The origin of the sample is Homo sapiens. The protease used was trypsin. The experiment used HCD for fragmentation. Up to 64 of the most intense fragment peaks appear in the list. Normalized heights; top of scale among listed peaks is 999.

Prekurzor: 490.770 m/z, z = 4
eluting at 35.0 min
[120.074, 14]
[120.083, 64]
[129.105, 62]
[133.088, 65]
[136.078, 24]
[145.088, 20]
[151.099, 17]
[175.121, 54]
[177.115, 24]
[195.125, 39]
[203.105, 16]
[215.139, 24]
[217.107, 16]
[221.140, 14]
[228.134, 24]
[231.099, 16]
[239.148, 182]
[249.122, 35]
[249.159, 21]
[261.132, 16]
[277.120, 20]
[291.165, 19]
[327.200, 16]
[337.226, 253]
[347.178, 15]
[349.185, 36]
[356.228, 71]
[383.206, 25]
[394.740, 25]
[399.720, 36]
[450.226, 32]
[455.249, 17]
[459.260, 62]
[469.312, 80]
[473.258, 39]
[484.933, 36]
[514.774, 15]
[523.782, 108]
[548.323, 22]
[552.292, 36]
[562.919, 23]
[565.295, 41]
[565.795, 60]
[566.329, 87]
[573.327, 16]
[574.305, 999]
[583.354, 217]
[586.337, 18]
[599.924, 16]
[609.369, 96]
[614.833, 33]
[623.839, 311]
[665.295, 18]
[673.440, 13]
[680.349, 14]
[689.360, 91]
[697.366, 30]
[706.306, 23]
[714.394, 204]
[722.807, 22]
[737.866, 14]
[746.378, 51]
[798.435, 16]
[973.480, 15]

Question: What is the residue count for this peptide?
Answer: Number of residues: 17.

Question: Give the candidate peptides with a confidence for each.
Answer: KGVAINMVTEEDKRTLR
Confidence: secure
Other contenders: none

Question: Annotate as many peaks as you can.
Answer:
y5	673.440
y5++	337.226
y6++	394.740
y7++	459.260
y8++	523.782
y9++	574.305
y9+++	383.206
y10++	623.839
y11++	689.360
y12++	746.378
b4	356.228
b5	469.312
b6	583.354
b7	714.394
y8-H2O++	514.774
y9-H2O++	565.295
y9-NH3++	565.795
y10-H2O++	614.833
y11-H2O++	680.349
y12-NH3++	737.866
b6-NH3	566.329
b7-NH3	697.366
b7-NH3++	349.185
internal-TL	215.139
internal-IN	228.134